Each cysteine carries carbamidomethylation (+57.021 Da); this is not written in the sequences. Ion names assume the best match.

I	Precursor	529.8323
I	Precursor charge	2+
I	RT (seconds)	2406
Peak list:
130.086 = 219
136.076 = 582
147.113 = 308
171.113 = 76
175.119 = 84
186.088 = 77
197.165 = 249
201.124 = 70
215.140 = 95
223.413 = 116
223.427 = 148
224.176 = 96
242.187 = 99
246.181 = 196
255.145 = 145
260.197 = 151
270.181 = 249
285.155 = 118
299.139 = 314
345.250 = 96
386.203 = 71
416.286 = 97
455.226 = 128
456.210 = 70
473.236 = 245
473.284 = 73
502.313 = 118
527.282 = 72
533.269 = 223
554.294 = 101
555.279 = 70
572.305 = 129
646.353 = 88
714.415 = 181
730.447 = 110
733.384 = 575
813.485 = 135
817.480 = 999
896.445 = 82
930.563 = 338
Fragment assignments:
147.113  y1
246.181  y2
345.250  y3
416.286  y4
730.447  y7
817.480  y8
930.563  y9
242.187  b2
714.415  b7
813.485  b8
130.086  y1-NH3
224.176  b2-H2O
270.181  internal AVV
285.155  internal NAV
386.203  internal SINA
Ranked matches: {"KISSINAVVK": "99%"}
Elemental formula: C47H87N13O14
Calculated mass: 1057.6495 Da
Mass error: +0.5 ppm
Backbone bonds with an ion: 7 of 9
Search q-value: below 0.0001
Source protein: Chaperonin CPN60-2, mitochondrial (KK1_006250, A0A151U2V2)
Residues: 211-220
Precursor neutral mass: 1057.650 Da
Residues whose order the peaks leave open: S4-N6
Likely also present: YYSISSSPR (2+, m/z 530.26): y1 175.119, y5 533.269, y6 646.353, y7 733.384, y8 896.445

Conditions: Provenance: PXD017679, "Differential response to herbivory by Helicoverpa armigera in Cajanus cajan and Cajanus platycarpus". The sample analysed here came from Cajanus cajan. Conditions of this sample: material: leaf. The enzyme used for digestion was trypsin. Instrument | Q Exactive HF.